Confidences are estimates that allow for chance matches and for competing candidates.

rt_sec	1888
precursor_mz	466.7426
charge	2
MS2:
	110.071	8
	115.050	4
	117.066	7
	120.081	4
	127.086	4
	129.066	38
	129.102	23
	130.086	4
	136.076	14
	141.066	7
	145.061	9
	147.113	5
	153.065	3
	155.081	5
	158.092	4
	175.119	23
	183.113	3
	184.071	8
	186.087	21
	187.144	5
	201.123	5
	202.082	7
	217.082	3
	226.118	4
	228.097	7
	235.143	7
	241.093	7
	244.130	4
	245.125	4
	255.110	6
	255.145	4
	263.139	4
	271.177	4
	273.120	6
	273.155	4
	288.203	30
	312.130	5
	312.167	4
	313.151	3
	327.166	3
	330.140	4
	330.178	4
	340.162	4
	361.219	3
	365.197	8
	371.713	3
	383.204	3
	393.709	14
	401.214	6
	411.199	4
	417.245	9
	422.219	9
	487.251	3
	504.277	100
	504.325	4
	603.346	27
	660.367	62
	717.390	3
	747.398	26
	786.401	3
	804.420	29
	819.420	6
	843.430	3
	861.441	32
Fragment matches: y4 at 504.277 | y6 at 660.367 | b2 at 129.066 | y9 at 861.441 | y2 at 288.203 | y8 at 804.420 | y5 at 603.346 | y7 at 747.398 | y1 at 175.119 | b3 at 186.087 | y8-H2O²⁺ at 393.709 | y3 at 417.245 | int. GS at 145.061 | y9-H2O²⁺ at 422.219 | int. GGS-H2O at 184.071 | y7-H2O²⁺ at 365.197 | int. GS-CO at 117.066 | int. GGS at 202.082 | b4-H2O at 255.110 | b4 at 273.120 | b5-H2O at 312.130 | b5 at 330.140 | b6-H2O at 411.199 | a4 at 245.125 | int. SGV at 244.130 | int. GG at 115.050 | y2-NH3 at 271.177 | a3 at 158.092 | int. SGV-H2O at 226.118 | y9-H2O at 843.430 | y4-NH3 at 487.251 | int. SE at 217.082
Proposed peptide: AGGSGVSEIR (0.99)
PTMs: none
Formula: C37H65N13O15
Precursor mass error: -1.8 ppm
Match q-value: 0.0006
Residues the ladder does not order: none

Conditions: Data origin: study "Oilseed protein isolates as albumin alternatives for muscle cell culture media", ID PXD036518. Sample details: organism: Brassica napus; material: rapeseed protein isolate; extract: alkaline extraction, acid precipitation, soluble at pH 7.2, ultrafiltration 3 kDa. Protease used: trypsin. Instrument and fragmentation method: Orbitrap Exploris 480, HCD.